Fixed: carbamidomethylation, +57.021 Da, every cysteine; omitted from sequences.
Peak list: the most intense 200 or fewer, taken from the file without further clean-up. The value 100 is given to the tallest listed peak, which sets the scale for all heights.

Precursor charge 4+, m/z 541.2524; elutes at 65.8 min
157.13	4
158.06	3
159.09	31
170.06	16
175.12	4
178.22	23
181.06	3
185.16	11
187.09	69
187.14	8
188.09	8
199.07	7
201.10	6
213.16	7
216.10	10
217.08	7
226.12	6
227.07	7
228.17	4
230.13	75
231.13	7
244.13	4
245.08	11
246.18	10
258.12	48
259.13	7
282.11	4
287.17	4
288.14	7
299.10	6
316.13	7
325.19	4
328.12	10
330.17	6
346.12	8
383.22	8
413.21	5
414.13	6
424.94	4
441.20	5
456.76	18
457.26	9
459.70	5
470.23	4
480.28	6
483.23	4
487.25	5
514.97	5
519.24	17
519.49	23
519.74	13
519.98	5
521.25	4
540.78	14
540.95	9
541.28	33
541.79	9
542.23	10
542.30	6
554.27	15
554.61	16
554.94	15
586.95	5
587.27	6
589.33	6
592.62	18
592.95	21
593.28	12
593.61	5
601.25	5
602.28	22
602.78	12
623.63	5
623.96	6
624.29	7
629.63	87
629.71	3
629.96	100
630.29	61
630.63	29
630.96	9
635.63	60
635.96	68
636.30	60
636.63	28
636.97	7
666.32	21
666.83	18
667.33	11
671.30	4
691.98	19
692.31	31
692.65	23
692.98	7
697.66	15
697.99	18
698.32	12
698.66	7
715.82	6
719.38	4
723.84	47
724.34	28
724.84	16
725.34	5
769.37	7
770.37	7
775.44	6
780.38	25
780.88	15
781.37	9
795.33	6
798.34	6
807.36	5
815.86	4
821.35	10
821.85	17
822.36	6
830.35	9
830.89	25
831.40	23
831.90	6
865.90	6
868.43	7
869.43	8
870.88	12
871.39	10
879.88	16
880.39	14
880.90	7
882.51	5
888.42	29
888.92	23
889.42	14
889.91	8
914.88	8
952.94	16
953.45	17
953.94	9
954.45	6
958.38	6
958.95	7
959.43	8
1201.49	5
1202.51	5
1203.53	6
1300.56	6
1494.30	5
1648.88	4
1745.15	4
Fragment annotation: a2 (230.13); y15+++ isotope (635.96); y15+++ 2nd isotope (636.30); y15+++ (635.63); b2 (258.12); y11++ (723.84); Imm-W (159.09); y14++ (888.42); y15+++ 3rd isotope (636.63); y11++ isotope (724.34); y12++ (780.38); y13++ (830.89); y13++ isotope (831.40); y14++ isotope (888.92); y9++ (602.28); y10++ (666.32); y14+++ isotope (592.95); y16+++ isotope (697.99); y14+++ (592.62); y10++ isotope (666.83); y15++ (952.94); y11++ 2nd isotope (724.84); y13+++ isotope (554.61); y13+++ (554.27); y16+++ (697.66); y13+++ 2nd isotope (554.94); y12++ isotope (780.88); y14++ 2nd isotope (889.42); y14+++ 2nd isotope (593.28); y9++ isotope (602.78); y16+++ 2nd isotope (698.32); y10++ 2nd isotope (667.33); internal-ED (245.08); y2 (246.18); internal-EDT-H2O (328.12); y12++ 2nd isotope (781.37); b14-NH3++ (914.88); internal-EDT (346.12); y6++ (383.22); internal-DT-H2O (199.07); b2 isotope (259.13); internal-ED-H2O (227.07); y16+++ 3rd isotope (698.66); internal-DT (217.08); internal-WE-CO (288.14); a2 isotope (231.13); internal-WE (316.13); internal-DTL (330.17); y13++ 2nd isotope (831.90); y4 (480.28); y14+++ 3rd isotope (593.61); y11++ 3rd isotope (725.34); y2-H2O (228.17); internal-DK (244.13)
Possible identities:
1. AWEDTLDKYCDREYAVK, probability 99%
Molecular formula: C95H140N24O32S
Intensity explained: 48%
Bond coverage: 11 of 16
Protein's organism: Macaca mulatta
Order not shown by the fragments: Y9-D11, R12-E13, Y14-A15, V16-K17

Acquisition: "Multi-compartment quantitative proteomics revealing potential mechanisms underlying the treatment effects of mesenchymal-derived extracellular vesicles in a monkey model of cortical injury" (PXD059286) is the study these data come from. Derived from Macaca mulatta. Conditions of this sample: material: depleted plasma; health: cortical injury of primary motor cortex; time: 14 days after injury (before second infusion). The digest was prepared with trypsin. Fragment spectra were generated by HCD and measured on Orbitrap Fusion Lumos.